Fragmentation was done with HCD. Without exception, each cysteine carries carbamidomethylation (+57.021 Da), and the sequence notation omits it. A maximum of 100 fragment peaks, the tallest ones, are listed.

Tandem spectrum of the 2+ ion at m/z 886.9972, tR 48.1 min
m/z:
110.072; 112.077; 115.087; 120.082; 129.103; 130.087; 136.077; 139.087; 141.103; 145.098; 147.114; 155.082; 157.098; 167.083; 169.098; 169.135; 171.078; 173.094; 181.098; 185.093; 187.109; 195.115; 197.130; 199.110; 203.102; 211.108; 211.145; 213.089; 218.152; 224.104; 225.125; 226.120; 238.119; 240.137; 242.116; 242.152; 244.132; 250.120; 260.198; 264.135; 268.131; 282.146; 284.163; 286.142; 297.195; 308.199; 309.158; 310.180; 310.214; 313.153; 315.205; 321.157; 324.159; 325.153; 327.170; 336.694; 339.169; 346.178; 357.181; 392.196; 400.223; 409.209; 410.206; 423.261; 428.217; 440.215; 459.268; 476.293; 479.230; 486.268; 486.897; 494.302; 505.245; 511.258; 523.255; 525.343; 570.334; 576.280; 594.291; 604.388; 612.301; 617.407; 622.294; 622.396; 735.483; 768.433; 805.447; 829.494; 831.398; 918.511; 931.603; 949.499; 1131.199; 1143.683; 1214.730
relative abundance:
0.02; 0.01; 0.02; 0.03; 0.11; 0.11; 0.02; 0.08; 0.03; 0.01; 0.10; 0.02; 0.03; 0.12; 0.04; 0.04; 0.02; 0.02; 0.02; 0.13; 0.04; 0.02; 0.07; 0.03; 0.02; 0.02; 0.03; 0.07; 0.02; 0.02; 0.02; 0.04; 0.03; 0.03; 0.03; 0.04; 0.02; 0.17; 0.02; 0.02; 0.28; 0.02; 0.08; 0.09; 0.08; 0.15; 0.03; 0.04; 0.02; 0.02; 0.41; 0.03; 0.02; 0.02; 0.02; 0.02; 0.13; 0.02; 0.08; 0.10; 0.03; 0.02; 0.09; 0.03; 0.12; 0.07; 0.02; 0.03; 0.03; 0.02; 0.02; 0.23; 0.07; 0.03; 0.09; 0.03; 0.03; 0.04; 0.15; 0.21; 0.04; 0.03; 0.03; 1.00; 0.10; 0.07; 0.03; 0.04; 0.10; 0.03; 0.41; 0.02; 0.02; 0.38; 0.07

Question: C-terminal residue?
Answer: Lysine, symbol K.

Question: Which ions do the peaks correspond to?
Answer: [(147.114, "y1+ +K"), (218.152, "y2+ +A"), (315.205, "y3+ +P"), (525.343, "y5+ +PL"), (622.396, "y6+ +P"), (735.483, "y7+ +L"), (931.603, "y9+ +PV"), (1143.683, "y11+ +PD"), (1214.730, "y12+ +A"), (203.102, "b2+ +TT"), (129.103, "y1-H2O+"), (130.087, "y1-NH3+"), (297.195, "y3-H2O+"), (185.093, "b2-H2O+"), (282.146, "b3-H2O+"), (612.301, "b7-H2O+"), (226.120, "int. TAA-H2O"), (240.137, "int. AAP"), (244.132, "int. TAA"), (268.131, "int. TPS-H2O"), (286.142, "int. TPS"), (308.199, "int. LPP"), (310.214, "int. PVL"), (357.181, "int. PSTA"), (409.209, "int. PDPV"), (428.217, "int. PSTAA"), (476.293, "int. PPLPA"), (617.407, "int. PVLPPL")]

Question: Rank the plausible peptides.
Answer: {"TTPSTAAPDPVLPPLPAK": 0.99}

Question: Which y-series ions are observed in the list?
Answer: y1, y2, y3, y5, y6, y7, y9, y11 and y12.

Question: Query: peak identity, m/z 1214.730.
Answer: The signal at m/z 1214.730 is annotated y12+: the last 12 residues (APDPVLPPLPAK), charge 1+.

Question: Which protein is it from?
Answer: Arf-GAP with Rho-GAP domain, ANK repeat and PH domain-containing protein 1 (ARAP1, Q96P48), residues 130 to 147.